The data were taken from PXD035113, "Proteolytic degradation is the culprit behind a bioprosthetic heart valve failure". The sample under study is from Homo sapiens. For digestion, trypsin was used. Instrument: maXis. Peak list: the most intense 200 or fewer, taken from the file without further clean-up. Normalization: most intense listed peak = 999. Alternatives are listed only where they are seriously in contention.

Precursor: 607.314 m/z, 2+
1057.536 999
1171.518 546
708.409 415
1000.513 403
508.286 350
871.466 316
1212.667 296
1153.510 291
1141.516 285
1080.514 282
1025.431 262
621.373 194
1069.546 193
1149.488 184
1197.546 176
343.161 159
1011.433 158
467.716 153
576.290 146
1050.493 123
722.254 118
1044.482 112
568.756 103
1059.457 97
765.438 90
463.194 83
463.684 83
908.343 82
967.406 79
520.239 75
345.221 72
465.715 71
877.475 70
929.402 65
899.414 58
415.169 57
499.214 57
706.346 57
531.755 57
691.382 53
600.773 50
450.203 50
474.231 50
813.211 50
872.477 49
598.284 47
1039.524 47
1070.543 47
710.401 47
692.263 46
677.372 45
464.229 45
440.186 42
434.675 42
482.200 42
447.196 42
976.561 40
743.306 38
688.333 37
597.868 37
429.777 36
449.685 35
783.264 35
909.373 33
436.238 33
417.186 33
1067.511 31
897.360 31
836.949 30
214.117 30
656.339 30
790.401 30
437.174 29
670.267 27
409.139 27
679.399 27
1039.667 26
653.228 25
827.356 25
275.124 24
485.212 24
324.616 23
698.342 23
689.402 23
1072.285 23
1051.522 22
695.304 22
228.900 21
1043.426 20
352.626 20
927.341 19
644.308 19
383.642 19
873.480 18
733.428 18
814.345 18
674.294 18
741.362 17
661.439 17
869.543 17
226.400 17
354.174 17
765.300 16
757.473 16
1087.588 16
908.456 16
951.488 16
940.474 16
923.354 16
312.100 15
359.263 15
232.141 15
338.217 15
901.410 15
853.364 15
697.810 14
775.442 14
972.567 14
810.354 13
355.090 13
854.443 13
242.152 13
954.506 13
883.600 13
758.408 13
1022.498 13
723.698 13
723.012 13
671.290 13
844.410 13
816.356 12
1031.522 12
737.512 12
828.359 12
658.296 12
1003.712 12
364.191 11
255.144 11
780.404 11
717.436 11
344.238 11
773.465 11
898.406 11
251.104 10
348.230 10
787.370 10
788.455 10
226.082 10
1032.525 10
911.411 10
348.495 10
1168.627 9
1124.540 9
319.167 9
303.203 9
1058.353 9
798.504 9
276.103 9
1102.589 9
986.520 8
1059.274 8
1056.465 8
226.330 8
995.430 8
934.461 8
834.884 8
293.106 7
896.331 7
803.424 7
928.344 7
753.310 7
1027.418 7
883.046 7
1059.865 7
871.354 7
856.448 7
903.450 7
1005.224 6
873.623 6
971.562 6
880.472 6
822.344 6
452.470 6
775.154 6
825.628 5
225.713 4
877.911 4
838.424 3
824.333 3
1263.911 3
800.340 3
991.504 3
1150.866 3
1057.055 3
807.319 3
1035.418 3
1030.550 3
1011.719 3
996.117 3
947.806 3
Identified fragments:
m/z 1057.54: y9
m/z 708.41: y6
m/z 1000.51: y8
m/z 508.29: y4
m/z 871.47: y7
m/z 621.37: y5
m/z 343.16: b3
m/z 345.22: y3
m/z 706.35: b6
m/z 691.38: y6-NH3
m/z 872.48: y7 13C
m/z 1039.52: b9
m/z 688.33: b6-H2O
m/z 436.24: y7^2
m/z 214.12: b2
m/z 873.48: y7 13C2
m/z 232.14: y2
m/z 854.44: y7-NH3
Leading candidate: [Carbamidomethyl]-VGEYSLYIGR
Reliability: moderate